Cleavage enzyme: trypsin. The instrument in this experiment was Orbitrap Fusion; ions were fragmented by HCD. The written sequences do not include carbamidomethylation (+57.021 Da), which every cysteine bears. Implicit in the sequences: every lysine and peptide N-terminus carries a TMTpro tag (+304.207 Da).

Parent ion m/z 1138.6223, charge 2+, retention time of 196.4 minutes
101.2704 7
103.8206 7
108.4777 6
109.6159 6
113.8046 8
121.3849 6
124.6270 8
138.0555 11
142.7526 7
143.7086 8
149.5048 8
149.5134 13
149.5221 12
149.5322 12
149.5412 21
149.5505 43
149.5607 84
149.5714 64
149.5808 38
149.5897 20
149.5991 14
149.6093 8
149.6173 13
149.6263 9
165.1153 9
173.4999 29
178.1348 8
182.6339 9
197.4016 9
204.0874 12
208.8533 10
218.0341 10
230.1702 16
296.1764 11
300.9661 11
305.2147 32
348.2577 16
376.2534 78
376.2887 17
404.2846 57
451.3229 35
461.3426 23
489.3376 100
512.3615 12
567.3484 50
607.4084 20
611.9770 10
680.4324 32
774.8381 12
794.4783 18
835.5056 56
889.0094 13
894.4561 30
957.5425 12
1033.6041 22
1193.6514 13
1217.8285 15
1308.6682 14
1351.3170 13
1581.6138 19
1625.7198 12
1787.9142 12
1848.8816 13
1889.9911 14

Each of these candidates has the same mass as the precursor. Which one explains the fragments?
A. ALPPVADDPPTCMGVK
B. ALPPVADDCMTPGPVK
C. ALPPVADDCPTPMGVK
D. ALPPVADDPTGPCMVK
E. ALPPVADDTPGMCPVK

Answer: C
Series b and y, matched ions: 8 for A, 8 for B, 10 for C, 7 for D and 7 for E.

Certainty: almost certain, 99%
Peak annotations: 451.3229 y1, 607.4084 y3, 835.5056 y5, 1033.6041 y7, 1193.6514 y8, 1308.6682 y9, 1787.9142 y14, 894.4561 y14^2, 376.2534 b1, 489.3376 b2, 348.2577 a1, 461.3426 a2, 305.2147 intact tag